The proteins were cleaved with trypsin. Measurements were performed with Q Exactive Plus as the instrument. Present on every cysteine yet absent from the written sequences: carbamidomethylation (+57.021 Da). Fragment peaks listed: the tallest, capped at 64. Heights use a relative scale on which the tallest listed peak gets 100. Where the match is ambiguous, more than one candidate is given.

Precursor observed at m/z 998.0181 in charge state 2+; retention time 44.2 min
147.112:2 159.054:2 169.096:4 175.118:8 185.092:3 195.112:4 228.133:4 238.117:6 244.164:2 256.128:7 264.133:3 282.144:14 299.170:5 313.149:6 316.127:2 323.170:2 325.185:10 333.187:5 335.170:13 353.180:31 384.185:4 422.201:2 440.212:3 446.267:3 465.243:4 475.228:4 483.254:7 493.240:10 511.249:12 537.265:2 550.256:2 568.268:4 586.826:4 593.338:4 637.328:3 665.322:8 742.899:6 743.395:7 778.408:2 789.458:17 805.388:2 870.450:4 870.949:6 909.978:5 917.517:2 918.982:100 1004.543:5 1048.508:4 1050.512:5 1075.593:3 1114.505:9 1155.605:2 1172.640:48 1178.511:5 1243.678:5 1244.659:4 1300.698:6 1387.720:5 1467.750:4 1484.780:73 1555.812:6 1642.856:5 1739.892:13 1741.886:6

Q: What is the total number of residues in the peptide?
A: It has 21 residues.

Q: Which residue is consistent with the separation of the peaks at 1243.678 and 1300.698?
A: Peak-to-peak difference 57.020; matches glycine (G), residue mass 57.021.

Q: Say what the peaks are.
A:
169.096 int AP
175.118 y1
185.092 int PS
195.112 int PP
228.133 a3
238.117 b3-H2O
256.128 b3
264.133 int PPS-H2O
282.144 int PPS
313.149 int SQP
325.185 a4
333.187 y3
335.170 b4-H2O
353.180 b4
384.185 int PASQ
422.201 b5-H2O
440.212 b5
446.267 y4
483.254 a6
493.240 b6-H2O
511.249 b6
537.265 int PPSAPS
586.826 y11^2+
593.338 y5
742.899 y15^2+
743.395 y15^2+ isotope
778.408 y16^2+
789.458 y7
805.388 b10-H2O
870.450 y18^2+
870.949 y18^2+ isotope
909.978 y19-H2O^2+
917.517 y8
918.982 y19^2+
1004.543 y9
1075.593 y10
1155.605 y11-NH3
1172.640 y11
1243.678 y12
1300.698 y13
1387.720 y14
1467.750 y15-NH3
1484.780 y15
1555.812 y16
1642.856 y17
1739.892 y18

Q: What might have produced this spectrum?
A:
#1 SAPPSAPSGAPASQPVFLGTR (confidence 99%)

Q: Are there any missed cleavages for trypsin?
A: None were missed.

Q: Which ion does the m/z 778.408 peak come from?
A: The ion y16^2+ accounts for m/z 778.408: the last 16 residues (APSGAPASQPVFLGTR), charge 2+.

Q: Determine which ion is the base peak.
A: At m/z 918.982 the ion is y19^2+, which denotes the last 19 residues (PPSAPSGAPASQPVFLGTR), charge 2+.